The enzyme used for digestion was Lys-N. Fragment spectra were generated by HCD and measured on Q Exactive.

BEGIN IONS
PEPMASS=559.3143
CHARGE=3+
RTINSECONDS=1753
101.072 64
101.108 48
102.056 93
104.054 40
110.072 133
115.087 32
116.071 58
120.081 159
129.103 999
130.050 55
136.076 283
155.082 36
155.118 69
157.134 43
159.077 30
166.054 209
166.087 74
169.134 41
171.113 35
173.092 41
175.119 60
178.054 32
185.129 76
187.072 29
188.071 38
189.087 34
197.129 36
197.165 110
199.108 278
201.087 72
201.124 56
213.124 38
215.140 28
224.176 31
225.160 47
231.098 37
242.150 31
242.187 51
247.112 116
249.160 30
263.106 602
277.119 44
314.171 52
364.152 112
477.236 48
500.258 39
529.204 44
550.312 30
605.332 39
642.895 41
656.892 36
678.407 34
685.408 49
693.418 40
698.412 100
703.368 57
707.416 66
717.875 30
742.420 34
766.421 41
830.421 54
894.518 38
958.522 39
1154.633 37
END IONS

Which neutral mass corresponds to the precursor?
1674.921 Da, calculated as (m/z − 1.00728) × 3.

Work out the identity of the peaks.
y1 (166.054); y2 (263.106); y3 (364.152); y7 (830.421); y8 (958.522); y12²⁺ (717.875); b2 (242.187); b5 (605.332); b11²⁺ (656.892); b12²⁺ (707.416); y2-CH4SO (199.108); y7-CH4SO (766.421); y8-CH4SO (894.518); b2-H2O (224.176); b2-NH3 (225.160); b4-NH3²⁺ (213.124); b9-NH3²⁺ (550.312); b12-H2O²⁺ (698.412); a1 (101.108); int LAE (314.171); int LAEY (477.236); imm(E) (102.056); imm(M) (104.054); imm(Y) (136.076)

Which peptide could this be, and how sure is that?
KLAEYIKNRPVTPM[Oxidation] (very strong, 99%)

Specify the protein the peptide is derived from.
Glutathione transferase (A0A1I8IPG4), residues 434 to 447 (other genes whose proteins hold it: 1).

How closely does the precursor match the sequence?
The expected m/z is 559.3115, making the error +5.0 ppm.